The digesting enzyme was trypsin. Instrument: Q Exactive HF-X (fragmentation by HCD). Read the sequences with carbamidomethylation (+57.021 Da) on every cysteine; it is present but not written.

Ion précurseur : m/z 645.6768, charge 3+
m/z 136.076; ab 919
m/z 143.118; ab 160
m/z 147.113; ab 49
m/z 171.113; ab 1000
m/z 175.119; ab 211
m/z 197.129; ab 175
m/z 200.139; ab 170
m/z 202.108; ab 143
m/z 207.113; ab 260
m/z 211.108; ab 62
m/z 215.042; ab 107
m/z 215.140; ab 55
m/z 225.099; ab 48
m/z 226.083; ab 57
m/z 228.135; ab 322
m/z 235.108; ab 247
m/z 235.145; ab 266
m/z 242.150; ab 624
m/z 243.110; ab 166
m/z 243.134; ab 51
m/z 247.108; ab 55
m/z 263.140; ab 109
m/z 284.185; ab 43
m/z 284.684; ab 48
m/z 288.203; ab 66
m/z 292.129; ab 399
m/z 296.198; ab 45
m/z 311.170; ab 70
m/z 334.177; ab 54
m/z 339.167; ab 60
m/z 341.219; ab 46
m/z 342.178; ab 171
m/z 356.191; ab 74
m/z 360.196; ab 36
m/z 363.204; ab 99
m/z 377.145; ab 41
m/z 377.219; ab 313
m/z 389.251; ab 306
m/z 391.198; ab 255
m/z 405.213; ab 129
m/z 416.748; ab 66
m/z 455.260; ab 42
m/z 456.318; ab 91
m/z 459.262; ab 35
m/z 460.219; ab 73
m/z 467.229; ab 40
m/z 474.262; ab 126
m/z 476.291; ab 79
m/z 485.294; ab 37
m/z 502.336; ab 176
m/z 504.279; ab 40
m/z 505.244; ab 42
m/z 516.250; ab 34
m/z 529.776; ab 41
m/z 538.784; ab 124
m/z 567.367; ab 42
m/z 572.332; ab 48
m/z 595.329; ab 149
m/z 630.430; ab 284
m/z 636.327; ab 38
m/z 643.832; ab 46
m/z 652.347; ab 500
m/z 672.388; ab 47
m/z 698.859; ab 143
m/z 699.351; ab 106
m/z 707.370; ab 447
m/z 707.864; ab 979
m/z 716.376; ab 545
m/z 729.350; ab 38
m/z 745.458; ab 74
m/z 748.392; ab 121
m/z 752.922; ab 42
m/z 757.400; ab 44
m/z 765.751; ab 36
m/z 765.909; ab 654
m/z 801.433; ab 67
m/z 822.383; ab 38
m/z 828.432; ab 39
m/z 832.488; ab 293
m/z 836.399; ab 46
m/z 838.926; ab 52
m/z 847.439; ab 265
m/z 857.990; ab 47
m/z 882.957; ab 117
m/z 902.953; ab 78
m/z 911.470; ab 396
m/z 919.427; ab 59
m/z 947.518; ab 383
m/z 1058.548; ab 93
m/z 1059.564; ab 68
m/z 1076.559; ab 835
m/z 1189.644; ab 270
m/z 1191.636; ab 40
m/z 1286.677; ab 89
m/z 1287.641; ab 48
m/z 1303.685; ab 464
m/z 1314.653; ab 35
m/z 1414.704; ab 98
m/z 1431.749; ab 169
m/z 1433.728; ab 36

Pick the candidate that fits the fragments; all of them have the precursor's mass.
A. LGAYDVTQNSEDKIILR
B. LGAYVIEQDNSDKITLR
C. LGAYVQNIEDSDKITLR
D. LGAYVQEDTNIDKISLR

LGAYVQNIEDSDKITLR, labeled C. Matched ions (b and y): 9 for A, 18 for B, 26 for C and 14 for D.

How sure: confident
Peak labels: y1 = 175.119, y2 = 288.203, y3 = 389.251, y4 = 502.336, y5 = 630.430, y6 = 745.458, y7 = 832.488, y7(2+) = 416.748, y8 = 947.518, y8(2+) = 474.262, y9 = 1076.559, y9(2+) = 538.784, y10 = 1189.644, y10(2+) = 595.329, y11 = 1303.685, y11(2+) = 652.347, y12 = 1431.749, y12(2+) = 716.376, y13(2+) = 765.909, y14(2+) = 847.439, y15(2+) = 882.957, y16(2+) = 911.470, b2 = 171.113, b3 = 242.150, b4 = 405.213, b5 = 504.279, y9-H2O = 1058.548, y9-H2O(2+) = 529.776, y11-NH3(2+) = 643.832, y12-H2O(2+) = 707.370, y12-NH3(2+) = 707.864, y13-NH3(2+) = 757.400, y14-NH3(2+) = 838.926, y16-NH3(2+) = 902.953, b7-NH3 = 729.350, a2 = 143.118, a4 = 377.219, a5 = 476.291, internal IT-H2O = 197.129, internal VQ-CO = 200.139, internal AY-CO = 207.113, internal IT = 215.140, internal VQ = 228.135, internal AY = 235.108, internal YV-CO = 235.145, internal QN = 243.110, internal IE = 243.134, internal YV = 263.140, internal GAY = 292.129, internal AYV = 334.177, internal VQN = 342.178, internal QNI = 356.191, internal YVQ = 391.198, internal VQNI = 455.260, internal KITL = 456.318, internal YVQN = 505.244, immonium Y = 136.076